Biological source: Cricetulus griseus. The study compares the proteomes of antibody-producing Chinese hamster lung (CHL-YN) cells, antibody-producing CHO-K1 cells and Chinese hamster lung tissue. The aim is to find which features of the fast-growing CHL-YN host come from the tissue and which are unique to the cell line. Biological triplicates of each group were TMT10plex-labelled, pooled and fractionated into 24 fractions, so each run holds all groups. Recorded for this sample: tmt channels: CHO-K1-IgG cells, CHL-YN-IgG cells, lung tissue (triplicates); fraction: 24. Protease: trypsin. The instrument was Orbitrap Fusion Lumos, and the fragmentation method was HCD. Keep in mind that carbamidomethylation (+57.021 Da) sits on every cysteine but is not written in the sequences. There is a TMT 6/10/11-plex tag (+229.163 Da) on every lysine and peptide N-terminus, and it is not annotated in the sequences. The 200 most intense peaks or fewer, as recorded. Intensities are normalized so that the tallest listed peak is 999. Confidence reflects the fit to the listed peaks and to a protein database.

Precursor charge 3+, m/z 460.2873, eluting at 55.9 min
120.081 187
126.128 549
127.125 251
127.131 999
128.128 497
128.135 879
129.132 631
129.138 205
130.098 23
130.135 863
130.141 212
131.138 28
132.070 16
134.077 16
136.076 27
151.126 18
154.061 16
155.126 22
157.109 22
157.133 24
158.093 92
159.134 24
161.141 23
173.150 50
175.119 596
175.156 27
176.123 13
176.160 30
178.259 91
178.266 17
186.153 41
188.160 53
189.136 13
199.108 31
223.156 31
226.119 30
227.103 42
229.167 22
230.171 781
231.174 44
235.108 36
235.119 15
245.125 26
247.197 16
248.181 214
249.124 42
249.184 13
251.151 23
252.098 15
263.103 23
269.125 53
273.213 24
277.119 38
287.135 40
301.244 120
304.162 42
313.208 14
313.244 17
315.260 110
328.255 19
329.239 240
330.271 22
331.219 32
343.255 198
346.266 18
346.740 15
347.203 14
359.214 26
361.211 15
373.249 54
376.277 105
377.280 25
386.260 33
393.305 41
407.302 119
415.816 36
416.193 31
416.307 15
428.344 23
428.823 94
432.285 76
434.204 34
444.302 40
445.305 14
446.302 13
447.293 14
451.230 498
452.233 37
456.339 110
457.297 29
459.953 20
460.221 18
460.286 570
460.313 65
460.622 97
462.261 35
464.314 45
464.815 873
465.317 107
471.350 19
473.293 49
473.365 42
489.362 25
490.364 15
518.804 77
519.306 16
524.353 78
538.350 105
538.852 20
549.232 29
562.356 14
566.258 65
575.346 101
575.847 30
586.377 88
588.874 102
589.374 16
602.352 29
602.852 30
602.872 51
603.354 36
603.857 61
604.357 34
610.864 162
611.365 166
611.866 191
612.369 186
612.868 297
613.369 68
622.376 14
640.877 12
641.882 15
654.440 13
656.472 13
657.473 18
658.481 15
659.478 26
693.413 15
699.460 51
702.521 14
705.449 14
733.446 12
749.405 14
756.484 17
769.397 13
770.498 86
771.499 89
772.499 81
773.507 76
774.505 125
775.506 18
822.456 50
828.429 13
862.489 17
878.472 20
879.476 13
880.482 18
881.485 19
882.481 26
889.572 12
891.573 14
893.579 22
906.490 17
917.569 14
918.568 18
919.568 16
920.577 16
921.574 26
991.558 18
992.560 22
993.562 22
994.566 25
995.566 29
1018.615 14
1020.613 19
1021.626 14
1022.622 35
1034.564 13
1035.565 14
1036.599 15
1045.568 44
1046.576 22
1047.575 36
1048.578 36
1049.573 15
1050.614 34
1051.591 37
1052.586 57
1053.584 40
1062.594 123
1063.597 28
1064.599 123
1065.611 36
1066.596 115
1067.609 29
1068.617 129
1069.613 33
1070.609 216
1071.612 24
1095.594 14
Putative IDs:
- LLKDFER [high]
Modified residues: only the fixed ones | Formula: C58[13C]8H109N13[15N]2O16 | Monoisotopic mass: 1377.8386 Da | Precursor mass error: +1.1 ppm | Share of listed intensity explained: 60% | Bonds covered: 6 of 6 | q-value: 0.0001
Fragment matches:
ion	m/z
y1 +R	175.119
y2 +E	304.162
y3 +F	451.230
y3++	226.119
y4 +D	566.258
y5++ +K	462.261
y6 +L	1036.599
y6++	518.804
b1 +L	343.255
b2 +L	456.339
b3++ +K	407.302
b4++ +D	464.815
b5++ +F	538.350
b6++ +E	602.872
y1-H2O	157.109
y1-NH3	158.093
y2-NH3	287.135
y3-NH3	434.204
y4-NH3	549.232
y5-NH3	906.490
a1	315.260
a2	428.344
precursor+++	460.286
internal-LKD	586.377
internal-LKDF	733.446
internal-KDFE	749.405
immonium F	120.081
cleaved tag	230.171
reporter	126.128
reporter	127.125
reporter	127.131
reporter	128.128
reporter	128.135
reporter	129.132
reporter	129.138
reporter	130.135
reporter	130.141
reporter	131.138
y1 isotope	176.123
cleaved tag isotope	231.174
y3 isotope	452.233
precursor+++ isotope	460.622
b4++ isotope	465.317
y6++ isotope	519.306
b5++ isotope	538.852